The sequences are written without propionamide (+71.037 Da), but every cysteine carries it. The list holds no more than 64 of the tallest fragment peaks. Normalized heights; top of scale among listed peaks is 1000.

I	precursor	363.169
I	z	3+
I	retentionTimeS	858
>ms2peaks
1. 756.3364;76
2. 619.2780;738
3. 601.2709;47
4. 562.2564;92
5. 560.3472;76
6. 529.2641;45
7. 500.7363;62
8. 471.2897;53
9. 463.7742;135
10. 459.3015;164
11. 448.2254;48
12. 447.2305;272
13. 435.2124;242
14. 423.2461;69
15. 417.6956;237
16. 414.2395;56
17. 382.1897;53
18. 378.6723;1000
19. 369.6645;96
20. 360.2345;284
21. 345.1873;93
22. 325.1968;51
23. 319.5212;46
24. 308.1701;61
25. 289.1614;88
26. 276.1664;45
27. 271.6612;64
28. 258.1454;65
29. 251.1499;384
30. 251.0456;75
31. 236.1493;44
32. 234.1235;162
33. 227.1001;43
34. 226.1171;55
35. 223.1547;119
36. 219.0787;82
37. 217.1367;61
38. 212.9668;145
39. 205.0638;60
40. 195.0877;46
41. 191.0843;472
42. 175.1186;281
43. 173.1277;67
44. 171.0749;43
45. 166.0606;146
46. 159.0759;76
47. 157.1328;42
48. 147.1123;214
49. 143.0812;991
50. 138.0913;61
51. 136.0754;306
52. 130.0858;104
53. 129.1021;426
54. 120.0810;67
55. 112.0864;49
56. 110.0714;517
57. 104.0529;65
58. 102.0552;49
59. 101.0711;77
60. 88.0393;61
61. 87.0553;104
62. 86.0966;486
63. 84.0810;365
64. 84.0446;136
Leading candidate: SMLHGDGTNR
Probability correct: 99%
Chemical formula: C42H70N16O16S; Calculated mass: 1086.4876 Da; Bond coverage: 8 of 9; Taxon: Bos taurus; Observed mass: 1086.485 Da
Annotation: 378.6723 = y7^2, 619.2780 = y6, 110.0714 = H immonium, 86.0966 = L/I immonium, 191.0843 = a2, 251.1499 = int(LH), 175.1186 = y1, 447.2305 = y4, 435.2124 = y8^2, 223.1547 = int(LH-28), 87.0553 = N immonium, 369.6645 = y7-18^2, 562.2564 = y5, 289.1614 = y2, 219.0787 = b2, 756.3364 = y7, 159.0759 = int(GT), 104.0529 = M immonium, 500.7363 = y9^2, 88.0393 = D immonium, 308.1701 = int(LHG), 382.1897 = int(MLH), 112.0864 = R-17 immonium, 601.2709 = y6-18, 195.0877 = int(HG)

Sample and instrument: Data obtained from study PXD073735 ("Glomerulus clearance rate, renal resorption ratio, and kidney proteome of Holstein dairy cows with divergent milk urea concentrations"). Material from Bos taurus was analysed. Experimental condition: strain: German Holstein; material: kidney cortex and medulla; medium: total mixed ration, 15% crude protein. Digest: trypsin. The instrument used was Q Exactive HF.